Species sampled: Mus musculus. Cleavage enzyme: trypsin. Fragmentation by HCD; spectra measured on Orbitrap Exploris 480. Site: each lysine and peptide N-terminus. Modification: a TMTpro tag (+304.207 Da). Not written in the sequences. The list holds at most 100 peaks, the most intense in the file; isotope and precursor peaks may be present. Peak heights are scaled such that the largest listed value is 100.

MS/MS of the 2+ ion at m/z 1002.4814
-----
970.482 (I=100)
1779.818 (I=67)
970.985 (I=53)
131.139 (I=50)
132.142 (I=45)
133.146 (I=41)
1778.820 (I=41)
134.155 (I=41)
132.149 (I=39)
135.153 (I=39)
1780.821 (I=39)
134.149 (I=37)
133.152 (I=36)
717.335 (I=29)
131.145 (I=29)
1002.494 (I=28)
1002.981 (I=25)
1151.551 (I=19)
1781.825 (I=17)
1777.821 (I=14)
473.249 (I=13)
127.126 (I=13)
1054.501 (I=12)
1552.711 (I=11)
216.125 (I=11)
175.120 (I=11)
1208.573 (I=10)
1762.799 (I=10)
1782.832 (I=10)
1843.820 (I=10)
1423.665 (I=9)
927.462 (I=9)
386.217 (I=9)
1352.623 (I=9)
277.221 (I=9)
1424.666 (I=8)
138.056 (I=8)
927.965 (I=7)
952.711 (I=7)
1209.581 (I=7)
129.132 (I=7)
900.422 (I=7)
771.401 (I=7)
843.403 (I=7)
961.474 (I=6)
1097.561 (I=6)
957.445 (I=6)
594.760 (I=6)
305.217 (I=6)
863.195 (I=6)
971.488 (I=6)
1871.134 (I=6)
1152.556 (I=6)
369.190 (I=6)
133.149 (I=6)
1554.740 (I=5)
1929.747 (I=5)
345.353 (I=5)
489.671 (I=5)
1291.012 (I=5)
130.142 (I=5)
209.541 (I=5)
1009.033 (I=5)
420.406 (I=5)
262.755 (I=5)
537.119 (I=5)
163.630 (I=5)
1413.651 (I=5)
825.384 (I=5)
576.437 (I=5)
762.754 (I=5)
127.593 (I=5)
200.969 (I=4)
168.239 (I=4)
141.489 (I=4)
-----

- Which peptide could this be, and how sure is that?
  M(ox)EAGSGPPGGPGSESPNR (confidence 99%)

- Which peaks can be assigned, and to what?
  y1+ = 175.12, y3+ = 386.22, y4+ = 473.25, y8+ = 843.40, y9+ = 900.42, y10+ = 957.45, y11+ = 1054.50, y12+ = 1151.55, y13+ = 1208.57, y15+ = 1352.62, y16+ = 1423.67, y17+ = 1552.71, y3-NH3+ = 369.19, y8-H2O+ = 825.38, b10-CH4SO+ = 1097.56, b15-CH4SO+ = 1554.74, p-CH4SO++ = 970.48, whole tag = 305.22, reporter = 127.13, reporter = 129.13, reporter = 130.14, reporter = 131.14, reporter = 131.15, reporter = 132.14, reporter = 132.15, reporter = 133.15, reporter = 133.15, reporter = 133.15, reporter = 134.15, reporter = 134.16, reporter = 135.15, p-CH4SO++ iso1 = 970.99, p-CH4SO++ iso2 = 971.49, y12+ iso1 = 1152.56, y13+ iso1 = 1209.58, y16+ iso1 = 1424.67

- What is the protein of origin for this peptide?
  IQ motif and SEC7 domain-containing protein 2 (Iqsec2, Q5DU25), residues 1 to 18.